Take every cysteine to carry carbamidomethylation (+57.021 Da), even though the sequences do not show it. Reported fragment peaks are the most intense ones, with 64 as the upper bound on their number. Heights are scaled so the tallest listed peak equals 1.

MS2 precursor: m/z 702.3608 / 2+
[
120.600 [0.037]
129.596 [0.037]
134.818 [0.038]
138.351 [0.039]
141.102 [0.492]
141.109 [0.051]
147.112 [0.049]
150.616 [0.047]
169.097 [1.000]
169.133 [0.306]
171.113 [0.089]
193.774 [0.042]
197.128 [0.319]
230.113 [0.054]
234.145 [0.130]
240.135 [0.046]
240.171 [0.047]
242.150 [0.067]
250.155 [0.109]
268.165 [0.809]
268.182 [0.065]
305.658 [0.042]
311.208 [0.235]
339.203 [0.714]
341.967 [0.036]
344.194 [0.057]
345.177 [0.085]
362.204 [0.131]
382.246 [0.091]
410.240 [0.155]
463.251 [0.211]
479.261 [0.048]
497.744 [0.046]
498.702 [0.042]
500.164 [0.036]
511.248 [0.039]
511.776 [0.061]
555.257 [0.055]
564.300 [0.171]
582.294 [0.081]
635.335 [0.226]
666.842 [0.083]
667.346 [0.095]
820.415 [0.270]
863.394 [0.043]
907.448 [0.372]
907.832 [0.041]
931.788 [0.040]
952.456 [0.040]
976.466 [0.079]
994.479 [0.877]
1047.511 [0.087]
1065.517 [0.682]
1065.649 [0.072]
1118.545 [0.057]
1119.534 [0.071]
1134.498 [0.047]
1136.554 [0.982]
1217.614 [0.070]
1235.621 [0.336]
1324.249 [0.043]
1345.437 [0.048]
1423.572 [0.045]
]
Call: APVAASSGQATTQSK
Estimated probability: 99%
Alternative assignments: none in contention
Error: +1.3 ppm; Explained intensity: 89%; Bonds covered: 13 of 14; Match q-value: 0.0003; Precursor neutral mass: 1402.707 Da; Stretches of unproven order: G8-Q9
Identified fragments: 141.102 is a2, 147.112 is y1, 169.097 is b2, 169.133 is internal-PV-CO, 171.113 is internal-VA, 197.128 is internal-PV, 230.113 is internal-TQ, 234.145 is y2, 240.171 is a3, 242.150 is internal-VAA, 250.155 is b3-H2O, 268.165 is b3, 311.208 is a4, 339.203 is b4, 344.194 is y3-H2O, 345.177 is y3-NH3, 362.204 is y3, 382.246 is a5, 410.240 is b5, 463.251 is y4, 479.261 is b6-H2O, 497.744 is y10++, 564.300 is y5, 635.335 is y6, 666.842 is y14++, 667.346 is y14++ isotope, 820.415 is y8, 907.448 is y9, 976.466 is y10-H2O, 994.479 is y10, 1047.511 is y11-H2O, 1065.517 is y11, 1118.545 is y12-H2O, 1119.534 is y12-NH3, 1136.554 is y12, 1217.614 is y13-H2O, 1235.621 is y13

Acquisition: Digestion of the proteins employed trypsin. Precursors were fragmented using HCD; instrument: Orbitrap Exploris 480.